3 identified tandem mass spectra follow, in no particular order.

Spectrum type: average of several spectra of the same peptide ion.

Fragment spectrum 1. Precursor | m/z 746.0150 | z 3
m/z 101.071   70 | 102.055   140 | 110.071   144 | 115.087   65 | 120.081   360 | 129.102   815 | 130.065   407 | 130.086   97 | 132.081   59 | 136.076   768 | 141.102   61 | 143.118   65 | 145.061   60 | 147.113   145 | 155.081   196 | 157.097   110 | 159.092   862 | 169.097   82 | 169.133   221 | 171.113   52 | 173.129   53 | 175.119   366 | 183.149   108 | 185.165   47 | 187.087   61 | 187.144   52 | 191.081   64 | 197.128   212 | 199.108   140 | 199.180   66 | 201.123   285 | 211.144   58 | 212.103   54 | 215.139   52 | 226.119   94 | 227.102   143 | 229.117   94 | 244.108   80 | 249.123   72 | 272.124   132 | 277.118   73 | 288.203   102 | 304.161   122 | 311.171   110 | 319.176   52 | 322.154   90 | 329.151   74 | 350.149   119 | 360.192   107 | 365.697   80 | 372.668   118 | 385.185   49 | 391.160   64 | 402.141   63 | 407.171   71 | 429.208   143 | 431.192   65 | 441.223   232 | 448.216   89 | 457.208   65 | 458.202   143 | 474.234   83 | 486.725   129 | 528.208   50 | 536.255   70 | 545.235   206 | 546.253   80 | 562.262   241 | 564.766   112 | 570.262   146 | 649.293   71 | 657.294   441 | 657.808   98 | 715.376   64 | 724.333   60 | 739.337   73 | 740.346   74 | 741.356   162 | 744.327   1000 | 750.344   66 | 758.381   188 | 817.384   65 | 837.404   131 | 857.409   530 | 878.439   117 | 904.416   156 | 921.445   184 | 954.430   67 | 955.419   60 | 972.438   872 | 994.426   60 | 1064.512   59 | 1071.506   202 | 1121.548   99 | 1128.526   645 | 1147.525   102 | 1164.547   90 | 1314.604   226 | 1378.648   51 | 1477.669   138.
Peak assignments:
175.119: y1
304.161: y2
441.223: y3
570.262: y4
657.294: y5
329.151: y5++
744.327: y6
372.668: y6++
857.409: y7
429.208: y7++
972.438: y8
486.725: y8++
1071.506: y9
536.255: y9++
1128.526: y10
564.766: y10++
1314.604: y11
657.808: y11++
1477.669: y12
739.337: y12++
837.404: y14++
277.118: y4-NH3++
954.430: y8-H2O
955.419: y8-NH3
649.293: y11-NH3++
431.192: b3-H2O
545.235: b4-H2O
741.356: b6-H2O
904.416: b7-H2O
1147.525: b9-H2O
740.346: parent-NH3+++
129.102: internal GV-CO
157.097: internal GV
169.133: internal PV-CO
173.129: internal LS-CO
197.128: internal PV
201.123: internal LS
212.103: internal NP
229.117: internal DL
244.108: internal WG
272.124: internal GVD
311.171: internal NPV
322.154: internal YW-CO
350.149: internal YW
360.192: internal PVY
407.171: internal YWG
458.202: internal WGVD
474.234: internal NPVY
102.055: imm(E)
110.071: imm(H)
120.081: imm(F)
136.076: imm(Y)
159.092: imm(W)
Suggested sequence: KFE[+43.9898]NPVYWGVDLSSEHER
Match confidence: 99%
Molecular formula: C100H142N26O33
Theoretical neutral mass: 2235.0233 Da
Source protein: Asparagine--tRNA ligase (asnS, P0A8M0)
Location: 326-343
Stretches of unproven order: K1-N4, P5-V6

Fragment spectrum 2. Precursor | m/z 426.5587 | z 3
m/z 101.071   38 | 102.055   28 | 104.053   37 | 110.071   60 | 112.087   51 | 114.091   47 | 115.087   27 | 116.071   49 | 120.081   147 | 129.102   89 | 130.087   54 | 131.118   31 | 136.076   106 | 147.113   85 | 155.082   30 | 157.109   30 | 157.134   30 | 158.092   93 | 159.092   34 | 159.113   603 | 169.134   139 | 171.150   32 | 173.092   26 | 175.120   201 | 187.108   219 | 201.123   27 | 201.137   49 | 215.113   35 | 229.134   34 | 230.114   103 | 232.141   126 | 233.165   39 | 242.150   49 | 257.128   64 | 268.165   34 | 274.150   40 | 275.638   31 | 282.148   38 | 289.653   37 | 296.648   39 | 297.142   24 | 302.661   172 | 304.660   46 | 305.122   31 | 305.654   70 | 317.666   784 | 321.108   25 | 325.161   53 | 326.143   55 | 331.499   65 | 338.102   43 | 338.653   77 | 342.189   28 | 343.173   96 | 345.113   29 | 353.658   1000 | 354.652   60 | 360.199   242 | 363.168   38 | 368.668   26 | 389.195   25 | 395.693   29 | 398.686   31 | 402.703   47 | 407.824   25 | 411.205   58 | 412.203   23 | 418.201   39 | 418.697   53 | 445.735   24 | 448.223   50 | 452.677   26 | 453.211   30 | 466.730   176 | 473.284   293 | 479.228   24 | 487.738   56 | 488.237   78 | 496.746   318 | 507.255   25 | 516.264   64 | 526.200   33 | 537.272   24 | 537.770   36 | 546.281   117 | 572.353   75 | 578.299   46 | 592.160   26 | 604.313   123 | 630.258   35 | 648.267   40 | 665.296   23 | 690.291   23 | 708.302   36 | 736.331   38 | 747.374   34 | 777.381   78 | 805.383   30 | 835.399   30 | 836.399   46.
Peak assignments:
175.120: y1
232.141: y2
360.199: y3
473.284: y4
572.353: y5
363.168: y6++
398.686: y7++
448.223: y8++
496.746: y9++
331.499: y9+++
546.281: y10++
187.108: b2
805.383: b8
157.109: y1-H2O
158.092: y1-NH3
215.113: y2-NH3
342.189: y3-H2O
343.173: y3-NH3
708.302: y6-NH3
354.652: y6-NH3++
487.738: y9-H2O++
488.237: y9-NH3++
537.272: y10-H2O++
537.770: y10-NH3++
268.165: b3-H2O
159.113: a2
777.381: a8
101.071: imm(Q)
112.087: imm(R-NH3)
Suggested sequence: SVVPVADVLQGR with a potassium ion in place of a proton (+37.956 Da); the site is not settled
Match confidence: 99%
Source protein: Asparagine--tRNA ligase (asnS, P0A8M0)
Location: 2-13

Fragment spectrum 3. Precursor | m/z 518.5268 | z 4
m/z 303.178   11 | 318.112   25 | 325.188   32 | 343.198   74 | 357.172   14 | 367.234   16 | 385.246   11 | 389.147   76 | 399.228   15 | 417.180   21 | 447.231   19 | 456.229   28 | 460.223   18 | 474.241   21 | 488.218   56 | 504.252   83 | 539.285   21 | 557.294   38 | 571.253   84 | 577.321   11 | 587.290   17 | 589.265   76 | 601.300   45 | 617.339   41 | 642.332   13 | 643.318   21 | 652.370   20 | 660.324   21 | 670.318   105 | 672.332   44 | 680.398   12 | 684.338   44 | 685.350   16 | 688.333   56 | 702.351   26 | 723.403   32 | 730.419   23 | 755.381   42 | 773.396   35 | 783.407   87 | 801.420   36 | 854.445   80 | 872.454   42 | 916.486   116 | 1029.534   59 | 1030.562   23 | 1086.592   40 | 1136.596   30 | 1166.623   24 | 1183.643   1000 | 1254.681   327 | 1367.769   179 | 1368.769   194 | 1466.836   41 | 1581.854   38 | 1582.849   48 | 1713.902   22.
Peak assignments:
303.178: y2
447.231: y4
504.252: y5
617.339: y6
730.419: y7
916.486: y9
1086.592: y11
343.198: b4
474.241: b5
589.265: b6
688.333: b7
801.420: b8
872.454: b9
325.188: b4-H2O
456.229: b5-H2O
571.253: b6-H2O
670.318: b7-H2O
783.407: b8-H2O
854.445: b9-H2O
318.112: internal AMD
357.172: internal GIGE
389.147: internal AAMD
399.228: internal DVLA
417.180: internal AMDV
Suggested sequence: TVAAMDVLAP[+15.9949]GIGEIIGGSQR
Match confidence: 99%
Molecular formula: C88H151N25O30S
Theoretical neutral mass: 2070.0779 Da
Source protein: Asparagine--tRNA ligase (asnS, P0A8M0)
Location: 376-396
Stretches of unproven order: T1-A4, G11-I12, G13-E14, G18-S19, Q20-R21

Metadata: The sample analysed here came from Escherichia coli. Fragmentation type: HCD.